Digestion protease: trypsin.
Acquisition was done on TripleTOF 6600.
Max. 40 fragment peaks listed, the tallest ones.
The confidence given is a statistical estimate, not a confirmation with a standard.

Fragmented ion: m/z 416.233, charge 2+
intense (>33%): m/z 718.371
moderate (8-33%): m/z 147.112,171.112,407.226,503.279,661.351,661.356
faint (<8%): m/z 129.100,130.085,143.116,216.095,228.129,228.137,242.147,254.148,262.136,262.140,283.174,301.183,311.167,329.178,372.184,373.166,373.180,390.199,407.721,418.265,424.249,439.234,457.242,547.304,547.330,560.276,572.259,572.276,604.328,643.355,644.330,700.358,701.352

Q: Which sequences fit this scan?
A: LGGTLQDK
Probability correct: 99%

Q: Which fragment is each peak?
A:
129.100	y1-18
130.085	y1-17
143.116	a2
147.112	y1
171.112	b2
216.095	internal GGT
228.137	b3
242.147	internal LQ
262.140	y2
301.183	a4
311.167	b4-18
329.178	b4
372.184	y3-18
373.166	y3-17
390.199	y3
407.226	p-18(2+)
407.721	p-17(2+)
424.249	b5-18
503.279	y4
604.328	y5
644.330	y6-17
661.351	y6
700.358	y7-18
701.352	y7-17
718.371	y7

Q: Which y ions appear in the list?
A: y1, y2, y3, y4, y5, y6 and y7.